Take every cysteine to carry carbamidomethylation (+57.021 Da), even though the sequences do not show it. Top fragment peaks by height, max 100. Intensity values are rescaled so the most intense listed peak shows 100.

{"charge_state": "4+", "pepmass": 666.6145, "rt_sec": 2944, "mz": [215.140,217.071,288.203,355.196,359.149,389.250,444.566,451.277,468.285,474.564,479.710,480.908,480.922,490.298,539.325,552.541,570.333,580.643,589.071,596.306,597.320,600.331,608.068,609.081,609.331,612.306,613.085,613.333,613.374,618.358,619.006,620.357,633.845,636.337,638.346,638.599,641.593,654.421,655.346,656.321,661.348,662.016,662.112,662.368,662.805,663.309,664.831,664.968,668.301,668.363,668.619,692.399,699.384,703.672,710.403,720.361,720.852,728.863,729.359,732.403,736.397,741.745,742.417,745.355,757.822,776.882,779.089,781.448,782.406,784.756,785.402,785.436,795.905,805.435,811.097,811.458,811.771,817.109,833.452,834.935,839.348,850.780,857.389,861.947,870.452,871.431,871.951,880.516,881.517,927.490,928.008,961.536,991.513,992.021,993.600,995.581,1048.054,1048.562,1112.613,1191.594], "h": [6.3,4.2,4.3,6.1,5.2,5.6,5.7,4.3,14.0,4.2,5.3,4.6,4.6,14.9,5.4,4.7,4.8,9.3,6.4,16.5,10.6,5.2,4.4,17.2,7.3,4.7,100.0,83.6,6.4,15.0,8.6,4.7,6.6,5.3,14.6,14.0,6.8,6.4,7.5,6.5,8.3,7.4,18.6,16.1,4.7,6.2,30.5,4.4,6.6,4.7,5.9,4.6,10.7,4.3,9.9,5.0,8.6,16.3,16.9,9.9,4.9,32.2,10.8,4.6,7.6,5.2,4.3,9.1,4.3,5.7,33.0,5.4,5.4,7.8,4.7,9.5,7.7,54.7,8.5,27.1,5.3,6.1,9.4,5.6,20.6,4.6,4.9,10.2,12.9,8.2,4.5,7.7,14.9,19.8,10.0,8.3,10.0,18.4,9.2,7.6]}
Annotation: 215.14 b2, 288.20 y2, 355.20 internal PEK, 389.25 y3, 468.29 internal PEKI, 490.30 y4, 580.64 y15^3, 596.31 y10^2, 613.09 y21^4, 613.33 y21^4 isotope, 618.36 y5, 638.35 y22^4, 638.60 y22^4 isotope, 656.32 y11-17^2, 661.35 y17^3, 662.11 parent-18^4, 662.37 parent-17^4, 664.83 y11^2, 720.36 y12-17^2, 728.86 y12^2, 729.36 y12^2 isotope, 732.40 y6, 741.75 y19^3, 776.88 y13-17^2, 784.76 y20^3, 785.40 y13^2, 785.44 b14-18^2, 811.46 b7, 817.11 y21^3, 833.45 y7, 834.94 y14^2, 850.78 y22^3, 861.95 y15-17^2, 870.45 y15^2, 961.54 y8, 991.51 y17^2, 992.02 y17^2 isotope, 995.58 b9, 1048.05 y18^2, 1048.56 y18^2 isotope, 1191.59 y10
Top candidate: LTPEKIEIAVLQHDDKTNQTTIR
ID confidence: secure, 99%
Molecular formula: C115H195N33O39 | Backbone bonds with an ion: 20 of 22 | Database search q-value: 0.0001 | Stretches of unproven order: I22-R23

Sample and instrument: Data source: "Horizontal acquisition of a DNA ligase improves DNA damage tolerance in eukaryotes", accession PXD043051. Sample: Adineta vaga. The sample: material: whole animal soluble protein extract. Digested with trypsin. Acquisition instrument: timsTOF Pro.